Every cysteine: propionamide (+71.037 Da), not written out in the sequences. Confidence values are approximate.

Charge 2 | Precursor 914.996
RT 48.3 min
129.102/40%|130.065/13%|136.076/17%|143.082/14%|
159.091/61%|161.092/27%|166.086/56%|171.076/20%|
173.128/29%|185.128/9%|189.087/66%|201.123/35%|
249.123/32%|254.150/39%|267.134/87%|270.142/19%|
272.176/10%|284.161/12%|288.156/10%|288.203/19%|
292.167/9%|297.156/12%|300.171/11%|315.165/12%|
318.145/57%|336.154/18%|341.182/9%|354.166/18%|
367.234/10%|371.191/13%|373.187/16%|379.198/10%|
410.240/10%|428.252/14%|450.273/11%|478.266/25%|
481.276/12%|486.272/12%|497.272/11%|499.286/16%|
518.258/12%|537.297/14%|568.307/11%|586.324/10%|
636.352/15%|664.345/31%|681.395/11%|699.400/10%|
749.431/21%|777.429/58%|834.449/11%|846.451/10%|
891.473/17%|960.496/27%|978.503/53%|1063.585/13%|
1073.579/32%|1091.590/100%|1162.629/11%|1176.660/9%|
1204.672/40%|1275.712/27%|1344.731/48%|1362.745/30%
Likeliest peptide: KYSVWIGGSILASLSTF
Conf.: near certain, 99%
Elemental formula: C87H133N19O24
Calculated mass: 1827.9771 Da
Bonds covered: 15 of 16
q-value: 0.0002
Precursor neutral mass: 1827.977 Da
Order taken from the database: K1-Y2
Assigned peaks: 136.076 = Y immonium; 159.091 = W immonium; 161.092 = ST-28 internal; 166.086 = y1; 171.076 = ST-18 internal; 173.128 = SI-28 internal; 185.128 = LA internal; 189.087 = ST internal; 201.123 = SI internal; 249.123 = y2-18; 267.134 = y2; 272.176 = WI-28 internal; 288.156 = SLS internal; 292.167 = b2; 300.171 = WI internal; 315.165 = IGGS internal; 336.154 = y3-18; 354.166 = y3; 373.187 = SVW internal; 379.198 = b3; 450.273 = a4; 478.266 = b4; 486.272 = SVWI internal; 537.297 = b10-18(2+); 636.352 = a5; 664.345 = b5; 749.431 = a6; 777.429 = b6; 834.449 = b7; 891.473 = b8; 960.496 = b9-18; 978.503 = b9; 1073.579 = b10-18; 1091.590 = b10; 1204.672 = b11; 1275.712 = b12; 1344.731 = b13-18; 1362.745 = b13

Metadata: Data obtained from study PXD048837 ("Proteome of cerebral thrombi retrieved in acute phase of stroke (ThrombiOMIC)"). The origin of the sample is Homo sapiens. Conditions of this sample: material: cerebral thrombus; clinical group: acute ischemic stroke with large vessel occlusion; treatment: mechanical thrombectomy; extract: gel portion 130-40 kDa, in-gel tryptic digest. Protein cleavage by trypsin. Recorded with HCD fragmentation (instrument: Q Exactive).